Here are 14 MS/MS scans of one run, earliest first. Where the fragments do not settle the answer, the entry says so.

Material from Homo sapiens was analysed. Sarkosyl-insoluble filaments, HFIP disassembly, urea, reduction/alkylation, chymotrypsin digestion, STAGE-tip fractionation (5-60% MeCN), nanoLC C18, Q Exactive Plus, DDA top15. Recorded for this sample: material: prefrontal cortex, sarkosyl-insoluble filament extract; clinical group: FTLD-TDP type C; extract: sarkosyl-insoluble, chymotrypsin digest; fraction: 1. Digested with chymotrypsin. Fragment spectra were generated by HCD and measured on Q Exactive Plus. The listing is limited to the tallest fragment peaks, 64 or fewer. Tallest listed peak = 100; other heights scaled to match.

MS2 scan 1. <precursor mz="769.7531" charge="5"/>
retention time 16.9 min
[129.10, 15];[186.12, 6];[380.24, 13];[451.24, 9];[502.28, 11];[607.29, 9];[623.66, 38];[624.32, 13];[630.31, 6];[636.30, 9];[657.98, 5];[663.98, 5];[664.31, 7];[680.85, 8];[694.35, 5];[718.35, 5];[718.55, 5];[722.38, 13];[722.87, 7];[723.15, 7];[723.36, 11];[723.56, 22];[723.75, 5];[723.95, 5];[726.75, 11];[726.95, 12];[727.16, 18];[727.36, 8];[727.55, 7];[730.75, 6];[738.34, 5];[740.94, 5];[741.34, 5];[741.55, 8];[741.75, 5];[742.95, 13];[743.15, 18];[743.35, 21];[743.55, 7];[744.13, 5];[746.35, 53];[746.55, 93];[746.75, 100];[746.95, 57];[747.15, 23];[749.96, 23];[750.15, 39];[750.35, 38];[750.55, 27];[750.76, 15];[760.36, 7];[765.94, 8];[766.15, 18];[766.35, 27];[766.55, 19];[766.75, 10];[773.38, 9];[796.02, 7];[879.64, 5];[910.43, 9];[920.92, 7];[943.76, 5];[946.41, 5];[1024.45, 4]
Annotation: nothing assigned
Possible identities: unidentified

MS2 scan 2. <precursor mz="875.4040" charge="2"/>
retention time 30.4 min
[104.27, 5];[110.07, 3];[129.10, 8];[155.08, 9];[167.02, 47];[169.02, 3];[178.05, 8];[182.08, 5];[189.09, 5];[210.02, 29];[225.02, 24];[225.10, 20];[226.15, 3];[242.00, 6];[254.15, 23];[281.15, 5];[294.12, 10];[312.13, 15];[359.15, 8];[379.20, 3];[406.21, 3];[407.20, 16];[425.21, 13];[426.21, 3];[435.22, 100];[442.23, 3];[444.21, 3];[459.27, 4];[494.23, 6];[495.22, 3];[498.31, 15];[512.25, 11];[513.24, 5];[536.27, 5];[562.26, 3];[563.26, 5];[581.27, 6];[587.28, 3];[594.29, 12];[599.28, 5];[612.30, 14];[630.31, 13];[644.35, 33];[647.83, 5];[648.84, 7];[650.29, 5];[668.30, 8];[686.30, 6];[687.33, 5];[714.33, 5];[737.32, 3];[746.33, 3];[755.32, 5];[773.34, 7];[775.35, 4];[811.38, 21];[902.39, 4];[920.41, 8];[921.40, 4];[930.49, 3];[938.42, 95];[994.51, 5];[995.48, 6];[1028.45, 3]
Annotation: nothing assigned
Possible identities: no peptide assigned

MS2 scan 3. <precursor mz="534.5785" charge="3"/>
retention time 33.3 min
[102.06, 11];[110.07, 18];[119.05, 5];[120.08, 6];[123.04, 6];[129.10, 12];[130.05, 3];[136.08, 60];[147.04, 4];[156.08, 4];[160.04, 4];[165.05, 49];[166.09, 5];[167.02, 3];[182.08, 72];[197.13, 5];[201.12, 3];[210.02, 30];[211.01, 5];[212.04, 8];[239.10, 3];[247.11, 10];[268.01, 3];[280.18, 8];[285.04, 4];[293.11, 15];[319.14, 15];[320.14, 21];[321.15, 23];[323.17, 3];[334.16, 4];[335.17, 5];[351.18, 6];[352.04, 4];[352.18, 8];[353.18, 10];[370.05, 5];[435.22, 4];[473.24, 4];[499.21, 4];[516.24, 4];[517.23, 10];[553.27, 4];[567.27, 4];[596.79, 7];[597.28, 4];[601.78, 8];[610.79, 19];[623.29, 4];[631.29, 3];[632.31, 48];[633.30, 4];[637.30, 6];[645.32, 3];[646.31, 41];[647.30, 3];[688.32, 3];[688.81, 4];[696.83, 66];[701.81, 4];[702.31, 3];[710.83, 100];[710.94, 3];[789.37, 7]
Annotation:
182.08 → y1
789.37 → b7
473.24 → b8(2+)
567.27 → b10(2+)
610.79 → b11(2+)
646.31 → b12(2+)
710.83 → b13(2+)
293.11 → y2-18
601.78 → b11-18(2+)
637.30 → b12-18(2+)
201.12 → int SL
102.06 → imm(E)
136.08 → imm(Y)
Possible identities:
1. SSLRETDRGMSAEY: 0.90
Elemental formula: C64H104N20O26S
Bonds covered: 6 of 13
Source protein: Sorting and assembly machinery component 50 homolog (SAMM50, Q9Y512)
Taxon: Homo sapiens

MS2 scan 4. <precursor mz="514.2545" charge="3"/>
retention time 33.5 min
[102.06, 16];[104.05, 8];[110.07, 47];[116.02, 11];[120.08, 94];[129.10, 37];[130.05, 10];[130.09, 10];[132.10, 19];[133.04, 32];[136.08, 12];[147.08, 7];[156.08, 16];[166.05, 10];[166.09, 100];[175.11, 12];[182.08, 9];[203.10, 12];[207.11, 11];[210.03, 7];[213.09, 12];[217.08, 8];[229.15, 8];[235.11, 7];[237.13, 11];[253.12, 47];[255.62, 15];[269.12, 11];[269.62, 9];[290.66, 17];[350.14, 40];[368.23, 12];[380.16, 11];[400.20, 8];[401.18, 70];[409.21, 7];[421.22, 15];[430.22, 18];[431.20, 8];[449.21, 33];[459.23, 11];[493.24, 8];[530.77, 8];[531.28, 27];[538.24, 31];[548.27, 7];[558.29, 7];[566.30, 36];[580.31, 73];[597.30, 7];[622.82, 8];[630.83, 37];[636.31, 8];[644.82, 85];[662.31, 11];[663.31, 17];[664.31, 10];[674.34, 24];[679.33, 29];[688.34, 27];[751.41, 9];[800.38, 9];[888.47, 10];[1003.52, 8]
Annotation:
166.09 → y1
253.12 → y2
679.33 → y6
1003.52 → y9
401.18 → b3
538.24 → b4
269.62 → b4(2+)
530.77 → b9(2+)
580.31 → b10(2+)
644.82 → b11(2+)
688.34 → b12(2+)
235.11 → y2-18
269.12 → b2-17
636.31 → b11-17(2+)
217.08 → int ES
350.14 → int DHP
102.06 → imm(E)
110.07 → imm(H)
120.08 → imm(F)
Possible identities:
1. REDHPARPTVESF: 0.99
Elemental formula: C66H101N21O22
Bonds covered: 7 of 12
Source protein: Plectin (PLEC, Q15149)
Taxon: Homo sapiens

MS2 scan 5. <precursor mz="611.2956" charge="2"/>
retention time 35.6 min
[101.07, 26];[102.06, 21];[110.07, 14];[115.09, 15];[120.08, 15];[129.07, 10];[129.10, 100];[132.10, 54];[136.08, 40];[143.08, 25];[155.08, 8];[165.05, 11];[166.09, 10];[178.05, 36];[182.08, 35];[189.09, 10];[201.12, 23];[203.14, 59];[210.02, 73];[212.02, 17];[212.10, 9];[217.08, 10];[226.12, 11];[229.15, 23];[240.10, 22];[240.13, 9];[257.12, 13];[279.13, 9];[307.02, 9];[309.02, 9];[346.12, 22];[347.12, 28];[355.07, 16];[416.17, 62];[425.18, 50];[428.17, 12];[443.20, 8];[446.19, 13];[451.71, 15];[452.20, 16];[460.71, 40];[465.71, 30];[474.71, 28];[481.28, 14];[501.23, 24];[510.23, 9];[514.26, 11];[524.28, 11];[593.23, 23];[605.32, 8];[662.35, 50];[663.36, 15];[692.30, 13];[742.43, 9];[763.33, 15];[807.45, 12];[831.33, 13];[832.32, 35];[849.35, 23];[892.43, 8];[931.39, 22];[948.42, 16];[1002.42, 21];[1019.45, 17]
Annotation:
132.10 → y1
203.14 → y2
257.12 → b2
849.35 → b7
425.18 → b7(2+)
948.42 → b8
474.71 → b8(2+)
1019.45 → b9
510.23 → b9(2+)
240.10 → b2-17
832.32 → b7-17
416.17 → b7-18(2+)
931.39 → b8-17
465.71 → b8-18(2+)
1002.42 → b9-17
501.23 → b9-18(2+)
101.07 → a1
593.23 → int PHEND
692.30 → int PHENDV
102.06 → imm(E)
110.07 → imm(H)
Possible identities:
1. QQPHENDVAAL: 0.90
Elemental formula: C51H80N16O19
Bonds covered: 5 of 10
Source protein: Adenylyl cyclase-associated protein 2 (CAP2, P40123)
Taxon: Homo sapiens

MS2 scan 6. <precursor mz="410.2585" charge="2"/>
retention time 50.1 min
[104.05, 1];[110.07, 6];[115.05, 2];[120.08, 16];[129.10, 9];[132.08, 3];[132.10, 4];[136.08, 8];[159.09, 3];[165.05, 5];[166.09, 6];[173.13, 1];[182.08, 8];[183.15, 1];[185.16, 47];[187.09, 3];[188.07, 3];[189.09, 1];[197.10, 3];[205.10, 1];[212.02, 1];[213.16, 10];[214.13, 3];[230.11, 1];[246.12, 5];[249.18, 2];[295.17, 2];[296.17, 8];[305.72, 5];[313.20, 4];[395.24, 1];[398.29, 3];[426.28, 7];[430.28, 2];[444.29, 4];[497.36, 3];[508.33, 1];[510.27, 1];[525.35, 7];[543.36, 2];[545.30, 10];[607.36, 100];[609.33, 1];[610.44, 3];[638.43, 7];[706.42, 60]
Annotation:
182.08 → y1
295.17 → y2
607.36 → y5
706.42 → y6
213.16 → b2
426.28 → b4
525.35 → b5
638.43 → b6
508.33 → b5-17
185.16 → a2
398.29 → a4
497.36 → a5
610.44 → a6
214.13 → int GR
313.20 → int VGR
136.08 → imm(Y)
Possible identities:
1. IVGRVLY: 0.90
Elemental formula: C39H66N10O9
Bonds covered: 5 of 6
Source protein: Glutathione S-transferase 3, mitochondrial (MGST3, O14880)
Taxon: Homo sapiens

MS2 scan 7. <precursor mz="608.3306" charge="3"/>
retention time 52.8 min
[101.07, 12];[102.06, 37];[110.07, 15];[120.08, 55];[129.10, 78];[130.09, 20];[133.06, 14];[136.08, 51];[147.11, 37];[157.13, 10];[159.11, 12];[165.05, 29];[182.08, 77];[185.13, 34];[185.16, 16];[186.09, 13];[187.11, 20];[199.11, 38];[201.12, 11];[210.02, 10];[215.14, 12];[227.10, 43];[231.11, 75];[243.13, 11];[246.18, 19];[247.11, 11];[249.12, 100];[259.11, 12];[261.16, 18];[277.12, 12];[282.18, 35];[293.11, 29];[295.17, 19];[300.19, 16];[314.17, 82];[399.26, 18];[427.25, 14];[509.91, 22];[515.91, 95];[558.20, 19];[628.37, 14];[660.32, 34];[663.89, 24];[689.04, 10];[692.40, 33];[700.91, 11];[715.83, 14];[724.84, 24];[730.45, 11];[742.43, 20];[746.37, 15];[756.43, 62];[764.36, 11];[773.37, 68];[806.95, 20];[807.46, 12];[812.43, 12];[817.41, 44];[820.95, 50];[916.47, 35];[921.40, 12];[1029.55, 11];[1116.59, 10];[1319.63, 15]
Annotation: nothing assigned
Possible identities: unidentified

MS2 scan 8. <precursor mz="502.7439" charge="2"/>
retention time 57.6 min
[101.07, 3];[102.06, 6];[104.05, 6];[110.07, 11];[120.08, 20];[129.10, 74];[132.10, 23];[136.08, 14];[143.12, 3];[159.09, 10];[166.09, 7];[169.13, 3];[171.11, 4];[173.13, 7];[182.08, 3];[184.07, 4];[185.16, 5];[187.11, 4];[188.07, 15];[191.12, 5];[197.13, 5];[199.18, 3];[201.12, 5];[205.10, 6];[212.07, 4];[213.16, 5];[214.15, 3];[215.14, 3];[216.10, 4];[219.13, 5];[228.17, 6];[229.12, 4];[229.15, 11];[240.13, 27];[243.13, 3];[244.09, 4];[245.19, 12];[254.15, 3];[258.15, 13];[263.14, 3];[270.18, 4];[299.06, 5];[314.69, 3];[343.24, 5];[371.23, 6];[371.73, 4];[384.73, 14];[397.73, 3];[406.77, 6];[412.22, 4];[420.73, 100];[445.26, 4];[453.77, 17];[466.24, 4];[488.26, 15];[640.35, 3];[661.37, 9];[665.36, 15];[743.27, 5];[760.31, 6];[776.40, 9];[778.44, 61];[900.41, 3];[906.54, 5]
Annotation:
132.10 → y1
245.19 → y2
661.37 → y5
776.40 → y6
760.31 → b6
212.07 → b2-17
743.27 → b6-17
102.06 → imm(E)
104.05 → imm(M)
Possible identities:
1. NNDMREIL: 0.65

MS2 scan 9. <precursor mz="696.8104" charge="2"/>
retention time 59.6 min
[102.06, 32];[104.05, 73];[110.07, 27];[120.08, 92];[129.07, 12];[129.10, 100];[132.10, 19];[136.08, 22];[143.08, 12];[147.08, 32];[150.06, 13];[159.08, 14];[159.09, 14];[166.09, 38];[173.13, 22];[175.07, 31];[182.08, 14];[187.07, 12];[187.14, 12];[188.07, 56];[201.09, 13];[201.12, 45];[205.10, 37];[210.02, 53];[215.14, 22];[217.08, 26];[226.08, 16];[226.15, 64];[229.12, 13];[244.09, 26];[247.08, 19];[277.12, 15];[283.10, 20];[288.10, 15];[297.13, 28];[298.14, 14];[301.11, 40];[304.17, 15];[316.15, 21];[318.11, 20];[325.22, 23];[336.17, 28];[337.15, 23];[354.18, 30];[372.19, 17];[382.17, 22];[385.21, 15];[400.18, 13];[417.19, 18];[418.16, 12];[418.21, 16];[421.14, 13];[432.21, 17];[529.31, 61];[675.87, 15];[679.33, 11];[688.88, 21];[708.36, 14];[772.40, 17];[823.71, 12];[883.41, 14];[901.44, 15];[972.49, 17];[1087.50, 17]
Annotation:
205.10 → y1
304.17 → y2
529.31 → y4
772.40 → y6
901.44 → y7
972.49 → y8
1087.50 → y9
175.07 → b2
421.14 → b4
288.10 → b3-18
147.08 → a2
325.22 → int PKV
102.06 → imm(E)
104.05 → imm(M)
159.09 → imm(W)
Possible identities:
1. SSMDAENEPKVW: 0.99
Elemental formula: C59H89N15O22S
Bonds covered: 8 of 11
Source protein: Ubiquitin-protein ligase E3B (UBE3B, Q7Z3V4)
Taxon: Homo sapiens

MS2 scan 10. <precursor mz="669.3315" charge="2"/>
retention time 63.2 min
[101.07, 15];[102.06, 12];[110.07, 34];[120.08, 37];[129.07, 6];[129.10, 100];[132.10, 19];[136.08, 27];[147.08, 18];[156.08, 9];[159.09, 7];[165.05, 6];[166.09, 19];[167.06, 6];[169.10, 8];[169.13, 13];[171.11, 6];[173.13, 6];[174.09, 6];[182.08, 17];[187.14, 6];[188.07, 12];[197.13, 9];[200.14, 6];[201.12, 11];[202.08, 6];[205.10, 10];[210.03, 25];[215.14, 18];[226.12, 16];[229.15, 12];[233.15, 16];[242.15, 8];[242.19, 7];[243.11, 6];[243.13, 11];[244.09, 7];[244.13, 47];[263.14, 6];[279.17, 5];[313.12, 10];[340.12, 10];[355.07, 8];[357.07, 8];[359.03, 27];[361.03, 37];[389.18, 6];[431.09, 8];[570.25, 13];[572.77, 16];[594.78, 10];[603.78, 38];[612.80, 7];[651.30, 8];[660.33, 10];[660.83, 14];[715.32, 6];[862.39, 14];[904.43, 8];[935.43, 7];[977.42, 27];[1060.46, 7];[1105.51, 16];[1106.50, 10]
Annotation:
132.10 → y1
233.15 → y2
202.08 → b2
715.32 → b6
862.39 → b7
977.42 → b8
1105.51 → b9
603.78 → b10(2+)
215.14 → y2-18
594.78 → b10-18(2+)
174.09 → a2
660.33 → precursor-18(2+)
120.08 → imm(F)
159.09 → imm(W)
660.83 → precursor-18(2+) 13C
Possible identities:
1. NSGNRWFDKTL: 0.95
Elemental formula: C59H88N18O18
Bonds covered: 6 of 10
Source protein: Carnitine O-acetyltransferase (CRAT, P43155)
Taxon: Homo sapiens

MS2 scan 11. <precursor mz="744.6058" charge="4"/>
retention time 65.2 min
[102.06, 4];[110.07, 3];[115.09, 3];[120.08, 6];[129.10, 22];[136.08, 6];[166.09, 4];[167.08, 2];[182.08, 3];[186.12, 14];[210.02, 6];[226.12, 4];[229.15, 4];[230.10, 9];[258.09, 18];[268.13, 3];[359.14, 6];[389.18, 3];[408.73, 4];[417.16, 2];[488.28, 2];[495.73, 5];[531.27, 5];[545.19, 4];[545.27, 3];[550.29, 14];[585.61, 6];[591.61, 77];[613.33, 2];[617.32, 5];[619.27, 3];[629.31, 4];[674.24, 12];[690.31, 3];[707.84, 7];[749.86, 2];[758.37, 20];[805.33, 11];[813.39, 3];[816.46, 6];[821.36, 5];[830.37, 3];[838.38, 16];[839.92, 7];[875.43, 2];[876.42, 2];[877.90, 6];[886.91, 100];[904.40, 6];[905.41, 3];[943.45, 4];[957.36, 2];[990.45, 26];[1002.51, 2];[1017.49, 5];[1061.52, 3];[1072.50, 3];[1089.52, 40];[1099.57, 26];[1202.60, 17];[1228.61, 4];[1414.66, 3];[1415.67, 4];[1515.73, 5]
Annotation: nothing assigned
Possible identities: no peptide assigned
Part of the spectrum fits: GKPQYTEADVIPC[+57.0215]TGEEPGEAKEREAL/4 at m/z 744.36, with b2 186.12, y4 488.28, y5 617.32, y7 816.46, b8 875.43, b9 990.45, b10 1089.52, y10 1099.57, b11 1202.60, y11 1228.61, y14 1515.73

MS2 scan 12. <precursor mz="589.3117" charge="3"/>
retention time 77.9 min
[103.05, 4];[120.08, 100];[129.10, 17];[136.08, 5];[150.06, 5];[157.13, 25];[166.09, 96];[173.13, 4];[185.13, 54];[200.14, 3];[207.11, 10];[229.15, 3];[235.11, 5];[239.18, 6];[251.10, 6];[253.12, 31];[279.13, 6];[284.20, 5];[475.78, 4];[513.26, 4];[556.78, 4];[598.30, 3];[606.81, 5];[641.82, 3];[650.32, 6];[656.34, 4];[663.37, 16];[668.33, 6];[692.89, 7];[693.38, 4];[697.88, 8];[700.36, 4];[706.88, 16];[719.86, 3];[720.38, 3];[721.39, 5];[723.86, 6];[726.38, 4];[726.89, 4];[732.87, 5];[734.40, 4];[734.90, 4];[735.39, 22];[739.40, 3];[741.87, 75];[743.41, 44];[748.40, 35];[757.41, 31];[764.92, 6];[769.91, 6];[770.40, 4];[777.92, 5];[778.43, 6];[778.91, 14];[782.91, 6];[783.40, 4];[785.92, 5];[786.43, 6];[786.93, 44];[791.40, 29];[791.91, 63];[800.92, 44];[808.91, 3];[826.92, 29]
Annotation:
166.09 → y1
253.12 → y2
741.87 → y13(2+)
791.40 → y14(2+)
826.92 → y15(2+)
185.13 → b2
284.20 → b3
475.78 → b9(2+)
663.37 → b12(2+)
706.88 → b13(2+)
757.41 → b14(2+)
800.92 → b15(2+)
235.11 → y2-18
732.87 → y13-18(2+)
697.88 → b13-18(2+)
748.40 → b14-18(2+)
157.13 → a2
120.08 → imm(F)
Possible identities:
1. LAVPGARREVFESTSF: 0.98
Elemental formula: C79H124N22O24
Bonds covered: 8 of 15
Source protein: F-box only protein 41 (FBXO41, Q8TF61)
Taxon: Homo sapiens

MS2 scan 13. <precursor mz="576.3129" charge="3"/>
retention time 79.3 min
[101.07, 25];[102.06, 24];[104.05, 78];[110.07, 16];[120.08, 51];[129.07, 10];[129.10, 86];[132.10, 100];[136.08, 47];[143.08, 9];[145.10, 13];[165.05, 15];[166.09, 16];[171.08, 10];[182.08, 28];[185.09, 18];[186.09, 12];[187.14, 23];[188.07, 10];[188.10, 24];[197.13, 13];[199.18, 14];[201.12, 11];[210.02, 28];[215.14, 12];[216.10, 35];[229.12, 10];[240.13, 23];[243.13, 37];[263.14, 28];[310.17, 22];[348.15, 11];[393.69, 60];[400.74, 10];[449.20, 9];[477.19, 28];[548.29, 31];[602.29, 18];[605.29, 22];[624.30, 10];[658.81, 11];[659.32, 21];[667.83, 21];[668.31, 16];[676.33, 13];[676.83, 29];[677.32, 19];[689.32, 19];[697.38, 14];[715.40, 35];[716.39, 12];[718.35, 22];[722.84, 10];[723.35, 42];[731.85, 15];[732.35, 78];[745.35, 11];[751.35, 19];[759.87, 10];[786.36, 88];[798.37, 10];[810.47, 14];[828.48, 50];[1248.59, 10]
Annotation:
182.08 → y1
310.17 → y2
689.32 → y5
786.36 → y6
393.69 → y6(2+)
715.40 → b7
828.48 → b8
697.38 → b7-18
810.47 → b8-18
348.15 → int PSY
477.19 → int PSYE
605.29 → int PSYEK
102.06 → imm(E)
136.08 → imm(Y)
Possible identities:
1. VSKDATLLLPSYEKY: 0.99
Elemental formula: C80H127N17O25
Bonds covered: 6 of 14
Source protein: Probable E3 ubiquitin-protein ligase DTX3 (DTX3, Q8N9I9)
Taxon: Homo sapiens

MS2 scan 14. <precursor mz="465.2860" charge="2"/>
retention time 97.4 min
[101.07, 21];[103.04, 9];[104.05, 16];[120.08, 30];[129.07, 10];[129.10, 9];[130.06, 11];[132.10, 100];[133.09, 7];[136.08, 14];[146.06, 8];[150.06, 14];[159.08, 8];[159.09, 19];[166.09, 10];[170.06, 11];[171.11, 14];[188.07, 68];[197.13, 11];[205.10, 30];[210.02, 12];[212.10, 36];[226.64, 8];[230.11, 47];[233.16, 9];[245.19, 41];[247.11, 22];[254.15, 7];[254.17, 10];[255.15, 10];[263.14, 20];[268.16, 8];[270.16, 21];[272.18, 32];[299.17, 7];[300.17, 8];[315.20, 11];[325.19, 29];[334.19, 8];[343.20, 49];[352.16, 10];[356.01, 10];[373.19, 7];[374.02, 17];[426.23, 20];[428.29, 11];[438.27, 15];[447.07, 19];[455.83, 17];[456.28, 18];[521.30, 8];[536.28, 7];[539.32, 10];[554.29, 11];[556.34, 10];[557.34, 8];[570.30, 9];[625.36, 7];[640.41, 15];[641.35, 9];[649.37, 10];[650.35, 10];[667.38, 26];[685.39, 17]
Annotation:
132.10 → y1
245.19 → y2
171.11 → b2
343.20 → b4
456.28 → b5
685.39 → b7
640.41 → y6-18
254.15 → b3-18
325.19 → b4-18
438.27 → b5-18
539.32 → b6-18
667.38 → b7-18
315.20 → a4
428.29 → a5
212.10 → int GTA-18
230.11 → int GTA
101.07 → imm(Q)
Possible identities:
1. IGTALTQLL: 0.98
Elemental formula: C42H76N10O13
Bonds covered: 5 of 8
Source protein: Epimerase family protein SDR39U1 (SDR39U1, Q9NRG7)
Taxon: Homo sapiens